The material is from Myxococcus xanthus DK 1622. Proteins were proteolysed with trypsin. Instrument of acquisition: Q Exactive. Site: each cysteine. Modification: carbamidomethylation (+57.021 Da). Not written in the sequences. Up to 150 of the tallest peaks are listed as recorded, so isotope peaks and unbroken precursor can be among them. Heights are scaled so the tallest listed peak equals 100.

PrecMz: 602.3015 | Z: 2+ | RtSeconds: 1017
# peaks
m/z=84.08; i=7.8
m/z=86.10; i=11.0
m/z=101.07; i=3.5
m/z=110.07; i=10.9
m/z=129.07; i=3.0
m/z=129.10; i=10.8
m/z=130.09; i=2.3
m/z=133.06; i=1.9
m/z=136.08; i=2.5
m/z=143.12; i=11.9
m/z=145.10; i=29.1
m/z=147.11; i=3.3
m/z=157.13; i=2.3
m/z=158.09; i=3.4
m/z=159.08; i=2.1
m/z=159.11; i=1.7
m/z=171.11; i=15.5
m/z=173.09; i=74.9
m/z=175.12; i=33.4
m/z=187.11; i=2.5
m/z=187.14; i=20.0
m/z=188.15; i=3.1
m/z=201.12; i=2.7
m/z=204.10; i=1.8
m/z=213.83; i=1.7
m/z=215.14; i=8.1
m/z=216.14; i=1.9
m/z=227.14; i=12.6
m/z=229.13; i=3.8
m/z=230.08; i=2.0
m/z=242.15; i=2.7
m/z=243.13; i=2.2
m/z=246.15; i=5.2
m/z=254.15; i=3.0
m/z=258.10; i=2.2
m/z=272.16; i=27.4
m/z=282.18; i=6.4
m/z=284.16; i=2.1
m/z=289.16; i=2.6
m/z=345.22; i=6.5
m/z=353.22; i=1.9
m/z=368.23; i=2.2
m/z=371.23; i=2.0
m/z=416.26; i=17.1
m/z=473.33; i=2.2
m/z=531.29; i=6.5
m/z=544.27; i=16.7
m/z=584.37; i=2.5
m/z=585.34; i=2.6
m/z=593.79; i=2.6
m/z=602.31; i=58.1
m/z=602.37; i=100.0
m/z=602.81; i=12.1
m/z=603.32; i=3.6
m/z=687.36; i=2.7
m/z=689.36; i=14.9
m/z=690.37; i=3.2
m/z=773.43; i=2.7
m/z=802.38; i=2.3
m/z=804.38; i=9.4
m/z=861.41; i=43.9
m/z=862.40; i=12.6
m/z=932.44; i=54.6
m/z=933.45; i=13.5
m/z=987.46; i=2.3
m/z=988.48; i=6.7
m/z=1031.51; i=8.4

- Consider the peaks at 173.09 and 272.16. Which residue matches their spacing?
  The difference is 99.07, which corresponds to valine (V), residue mass 99.07.

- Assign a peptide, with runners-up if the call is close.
  TAVAGDSADAVAR [firm, 99%]

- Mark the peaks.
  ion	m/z
y1	175.12
y2	246.15
y3	345.22
y4	416.26
y5	531.29
y7	689.36
y8	804.38
y9	861.41
y10	932.44
y11	1031.51
b2	173.09
b3	272.16
y1-NH3	158.09
y2-NH3	229.13
b3-H2O	254.15
a2	145.10
parent-NH3^2+	593.79
AG-CO internal	101.07
AG internal	129.07
AV-CO internal	143.12
SA internal	159.08
AV internal	171.11
AVA internal	242.15
y9 isotope	862.40
y10 isotope	933.45

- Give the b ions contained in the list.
  b2 and b3.

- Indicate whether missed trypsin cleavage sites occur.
  The peptide contains none.